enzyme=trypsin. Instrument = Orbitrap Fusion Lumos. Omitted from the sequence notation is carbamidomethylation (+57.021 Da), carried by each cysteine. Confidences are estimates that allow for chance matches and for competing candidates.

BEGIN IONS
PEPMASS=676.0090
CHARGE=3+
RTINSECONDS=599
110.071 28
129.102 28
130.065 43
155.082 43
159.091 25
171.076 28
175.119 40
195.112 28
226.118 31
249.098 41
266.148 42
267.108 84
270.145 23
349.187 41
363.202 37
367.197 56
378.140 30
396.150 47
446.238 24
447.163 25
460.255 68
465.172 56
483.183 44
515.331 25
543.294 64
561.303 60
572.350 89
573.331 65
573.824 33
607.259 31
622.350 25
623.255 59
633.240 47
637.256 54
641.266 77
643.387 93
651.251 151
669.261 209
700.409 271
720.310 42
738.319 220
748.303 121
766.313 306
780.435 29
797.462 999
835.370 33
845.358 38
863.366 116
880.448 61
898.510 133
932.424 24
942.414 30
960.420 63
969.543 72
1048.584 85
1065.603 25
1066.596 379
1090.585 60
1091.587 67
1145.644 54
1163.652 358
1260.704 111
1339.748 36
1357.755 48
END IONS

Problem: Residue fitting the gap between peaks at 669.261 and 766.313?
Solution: The gap equals 97.052 and corresponds to proline (P), which has a residue mass of 97.053.

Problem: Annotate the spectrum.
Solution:
y1 175.12
y5 515.33
y6 572.35
y7 643.39
y8 700.41
y9 797.46
y10 898.51
y11 969.54
y12 1066.60
y13 1163.65
y14 1260.70
y15 1357.76
b2 267.11
b3 396.15
b4 483.18
b5 669.26
b6 766.31
b7 863.37
b8 960.42
y9-17 780.44
y12-18 1048.58
y13-18 1145.64
y15-18 1339.75
b2-18 249.10
b3-18 378.14
b4-18 465.17
b5-18 651.25
b6-18 748.30
b7-18 845.36
b8-18 942.41
a5 641.27
a6 738.32
a7 835.37
a8 932.42
int. PG 155.08
int. PP 195.11
int. PGA 226.12
int. PPA 266.15
int. PAT 270.15
int. PPPA 363.20
int. PPAT 367.20
int. PPPPA 460.26
int. PPPPAT 561.30
imm H 110.07
imm W 159.09

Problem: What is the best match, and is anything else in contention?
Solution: EHESWPPPPATPGAGGLAVR
Probability correct: 99%

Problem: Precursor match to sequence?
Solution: Calculated m/z 676.0096 implies an error of -0.8 ppm.

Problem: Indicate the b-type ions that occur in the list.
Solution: b2, b3, b4, b5, b6, b7 and b8.

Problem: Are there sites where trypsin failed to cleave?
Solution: No.

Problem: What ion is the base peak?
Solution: Ion y9 is the peak at m/z 797.462: the last 9 residues (PGAGGLAVR), charge 1+.